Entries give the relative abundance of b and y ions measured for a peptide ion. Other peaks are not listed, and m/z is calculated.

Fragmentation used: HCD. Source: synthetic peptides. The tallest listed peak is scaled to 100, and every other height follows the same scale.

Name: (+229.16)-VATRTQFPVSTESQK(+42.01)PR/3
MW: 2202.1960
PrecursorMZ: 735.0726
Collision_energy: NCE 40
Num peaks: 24
175.119 52 y1
272.172 86 y2
329.239 39 b1
379.740 9 b5(2+)
400.276 51 b2
442.277 25 y3
443.769 23 b6(2+)
501.323 38 b3
517.303 25 b7(2+)
565.830 23 b8(2+)
570.336 18 y4
657.368 85 y5
658.880 24 b10(2+)
709.404 13 b11(2+)
758.472 19 b5
773.925 37 b12(2+)
786.410 33 y6
881.470 13 b14(2+)
886.531 12 b6
887.458 32 y7
974.490 86 y8
1073.559 33 y9
1170.611 100 y10
1317.680 18 y11

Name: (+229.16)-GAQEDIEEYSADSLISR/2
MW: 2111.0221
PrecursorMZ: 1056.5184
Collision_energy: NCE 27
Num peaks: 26
175.119 11 y1
262.151 7 y2
287.192 6 b1
358.229 11 b2
375.235 3 y3
486.287 11 b3
488.319 3 y4
575.351 100 y5
615.330 19 b4
690.378 4 y6
730.357 60 b5
761.415 5 y7
843.441 12 b6
848.447 8 y8
972.484 16 b7
1011.511 18 y9
1101.526 17 b8
1140.553 8 y10
1264.589 7 b9
1269.596 7 y11
1351.621 2 b10
1382.680 20 y12
1422.659 2 b11
1497.707 5 y13
1537.686 19 b12
1626.749 2 y14

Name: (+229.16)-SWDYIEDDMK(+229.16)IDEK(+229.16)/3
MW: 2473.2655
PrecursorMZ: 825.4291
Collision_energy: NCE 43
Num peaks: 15
317.202 49 b1
376.276 48 y1
503.282 12 b2
505.318 50 y2
611.367 15 y6(2+)
618.308 100 b3
620.345 20 y3
668.881 6 y7(2+)
733.429 14 y4
781.372 21 b4
790.916 3 y9(2+)
894.456 8 b5
1023.498 4 b6
1138.525 8 b7
1253.552 9 b8

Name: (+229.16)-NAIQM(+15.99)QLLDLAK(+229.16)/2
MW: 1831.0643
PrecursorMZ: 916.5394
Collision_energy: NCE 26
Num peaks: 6
376.276 67 y1
415.250 33 b2
447.313 33 y2
528.334 67 b3
560.397 100 y3
675.424 33 y4

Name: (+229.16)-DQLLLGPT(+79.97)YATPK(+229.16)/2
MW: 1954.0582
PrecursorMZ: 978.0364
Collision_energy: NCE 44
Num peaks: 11
345.197 61 b1
376.276 32 y1
473.256 83 b2
473.328 100 y2
574.376 14 y3
586.340 84 b3
645.413 6 y4
699.424 52 b4
808.477 4 y5
812.508 15 b5
869.529 10 b6

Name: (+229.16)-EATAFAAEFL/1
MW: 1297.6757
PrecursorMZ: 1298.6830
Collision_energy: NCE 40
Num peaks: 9
279.170 3 y2
359.213 82 b1
430.250 66 b2
531.298 100 b3
602.335 84 b4
749.403 42 b5
820.440 23 b6
891.477 5 b7
1020.520 1 b8

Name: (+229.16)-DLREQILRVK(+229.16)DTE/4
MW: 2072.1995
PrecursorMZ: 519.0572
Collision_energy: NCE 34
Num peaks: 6
345.197 59 b1
492.787 3 b6(2+)
545.327 6 y7(2+)
577.010 100 y12(3+)
601.869 3 y8(2+)
730.420 3 y10(2+)

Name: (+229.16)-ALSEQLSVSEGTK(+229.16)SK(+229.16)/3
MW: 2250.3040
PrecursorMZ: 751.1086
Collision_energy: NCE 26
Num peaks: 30
301.207 32 b1
376.276 21 y1
410.786 7 y3(2+)
414.291 35 b2
463.308 27 y2
489.821 100 y5(2+)
501.323 13 b3
554.342 16 y6(2+)
597.858 49 y7(2+)
630.366 26 b4
647.393 17 y8(2+)
690.909 32 y9(2+)
747.451 31 y10(2+)
758.425 26 b5
811.480 33 y11(2+)
820.566 10 y3
871.509 21 b6
876.001 19 y12(2+)
895.009 28 b13(2+)
919.517 41 y13(2+)
938.525 18 b14(2+)
958.541 16 b7
976.059 41 y14(2+)
978.635 17 y5
1057.609 11 b8
1107.677 9 y6
1144.641 6 b9
1194.709 17 y7
1273.684 23 b10
1380.810 6 y9

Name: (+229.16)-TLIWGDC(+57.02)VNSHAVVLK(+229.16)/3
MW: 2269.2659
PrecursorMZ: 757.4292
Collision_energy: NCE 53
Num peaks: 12
331.218 68 b1
376.276 35 y1
444.302 100 b2
489.360 26 y2
557.386 73 b3
588.428 11 y3
687.497 5 y4
743.465 12 b4
758.534 3 y5
800.487 6 b5
915.514 19 b6
1075.544 5 b7

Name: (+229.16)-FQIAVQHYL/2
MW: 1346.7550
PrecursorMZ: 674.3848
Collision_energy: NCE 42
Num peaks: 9
295.165 9 y2
377.239 27 b1
432.224 8 y3
505.297 80 b2
527.306 1 b7(2+)
618.381 63 b3
689.418 100 b4
788.487 44 b5
916.545 22 b6